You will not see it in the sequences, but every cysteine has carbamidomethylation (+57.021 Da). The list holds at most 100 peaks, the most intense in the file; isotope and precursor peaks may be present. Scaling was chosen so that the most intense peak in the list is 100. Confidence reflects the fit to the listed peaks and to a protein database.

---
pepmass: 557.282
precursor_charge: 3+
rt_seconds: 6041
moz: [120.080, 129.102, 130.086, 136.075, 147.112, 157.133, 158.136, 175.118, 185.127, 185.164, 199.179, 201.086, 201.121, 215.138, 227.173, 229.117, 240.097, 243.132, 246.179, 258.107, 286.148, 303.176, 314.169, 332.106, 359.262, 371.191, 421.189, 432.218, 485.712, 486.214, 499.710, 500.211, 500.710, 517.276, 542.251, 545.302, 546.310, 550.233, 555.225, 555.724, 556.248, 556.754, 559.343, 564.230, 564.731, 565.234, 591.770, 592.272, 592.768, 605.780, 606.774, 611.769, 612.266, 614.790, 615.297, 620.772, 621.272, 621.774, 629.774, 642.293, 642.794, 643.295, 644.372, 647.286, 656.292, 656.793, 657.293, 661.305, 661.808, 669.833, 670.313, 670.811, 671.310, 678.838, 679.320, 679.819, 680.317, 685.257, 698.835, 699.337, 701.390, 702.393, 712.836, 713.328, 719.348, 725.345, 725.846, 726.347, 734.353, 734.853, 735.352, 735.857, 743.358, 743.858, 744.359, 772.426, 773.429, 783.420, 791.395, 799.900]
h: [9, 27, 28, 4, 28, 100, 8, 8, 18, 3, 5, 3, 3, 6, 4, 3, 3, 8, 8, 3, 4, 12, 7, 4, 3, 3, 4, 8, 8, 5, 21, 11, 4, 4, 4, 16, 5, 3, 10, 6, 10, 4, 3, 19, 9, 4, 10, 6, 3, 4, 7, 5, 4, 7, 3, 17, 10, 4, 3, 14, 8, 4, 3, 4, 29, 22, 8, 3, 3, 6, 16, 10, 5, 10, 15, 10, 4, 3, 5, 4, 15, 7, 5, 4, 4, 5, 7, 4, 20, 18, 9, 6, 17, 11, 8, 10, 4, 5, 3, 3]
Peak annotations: a2+ (157.133); y1+ (147.112); y1-NH3+ (130.086); y1-H2O+ (129.102); y13-H2O++ (734.353); y13-H2O++ M+1 (734.853); b2+ (185.127); y13++ (743.358); y13++ M+1 (743.858); y12++ (678.838); y13-H2O++ M+2 (735.352); a2+ M+1 (158.136); y13++ M+2 (744.359); y2+ (246.179); b3+ (314.169); y12-H2O++ (669.833); y13-H2O++ M+3 (735.857); y9-H2O++ (517.276); y14++ (799.900); y5+ (559.343); y3+ (359.262)
Call: AIESMSVLELAELVK with a calcium ion in place of two protons (+37.947 Da); the site is not settled
Conf.: 90%

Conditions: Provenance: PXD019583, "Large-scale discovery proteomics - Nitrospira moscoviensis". Sample origin: Nitrospira moscoviensis. The proteins had been digested by trypsin. The mass spectrometer used for acquisition was Q Exactive.